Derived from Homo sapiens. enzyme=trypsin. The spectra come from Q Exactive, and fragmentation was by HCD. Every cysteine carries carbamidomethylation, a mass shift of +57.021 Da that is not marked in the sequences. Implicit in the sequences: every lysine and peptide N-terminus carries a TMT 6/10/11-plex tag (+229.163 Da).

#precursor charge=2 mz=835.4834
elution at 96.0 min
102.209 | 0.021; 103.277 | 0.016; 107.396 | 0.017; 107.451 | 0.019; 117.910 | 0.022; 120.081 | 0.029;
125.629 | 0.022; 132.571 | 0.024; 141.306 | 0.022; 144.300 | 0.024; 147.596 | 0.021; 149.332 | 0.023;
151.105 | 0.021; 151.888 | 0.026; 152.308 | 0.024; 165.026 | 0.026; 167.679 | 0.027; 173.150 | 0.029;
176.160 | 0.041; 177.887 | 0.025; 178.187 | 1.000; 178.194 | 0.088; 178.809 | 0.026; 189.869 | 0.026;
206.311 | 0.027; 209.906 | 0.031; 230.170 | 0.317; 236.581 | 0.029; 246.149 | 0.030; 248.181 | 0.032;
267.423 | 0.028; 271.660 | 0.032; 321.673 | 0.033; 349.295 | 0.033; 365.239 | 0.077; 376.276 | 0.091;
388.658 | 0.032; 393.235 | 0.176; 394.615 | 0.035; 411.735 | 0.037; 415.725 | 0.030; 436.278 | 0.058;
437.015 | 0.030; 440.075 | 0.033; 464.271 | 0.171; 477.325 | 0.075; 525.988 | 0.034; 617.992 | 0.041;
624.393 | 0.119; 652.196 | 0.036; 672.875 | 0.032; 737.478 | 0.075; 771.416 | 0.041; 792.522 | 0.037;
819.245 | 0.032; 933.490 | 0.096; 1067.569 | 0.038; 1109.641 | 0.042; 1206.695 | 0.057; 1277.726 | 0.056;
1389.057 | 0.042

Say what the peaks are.
y1 +K 376.276; y2 +T 477.325; y3 +F 624.393; y4 +I 737.478; y8 1109.641; y9 +P 1206.695; y10 +A 1277.726; b1 +Y 393.235; b2 +A 464.271; b7 933.490; a1 365.239; a2 436.278; imm F 120.081; cleaved tag 230.170

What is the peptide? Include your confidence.
YAPSGIDIFTK, probability 0.99

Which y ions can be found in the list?
y1, y2, y3, y4, y8, y9 and y10.

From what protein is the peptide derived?
Ceruloplasmin (CP, P00450), residues 385 to 395.

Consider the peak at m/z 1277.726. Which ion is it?
m/z 1277.726 is identified as y10, representing the last 10 residues (APSGIDIFTK), charge 1+.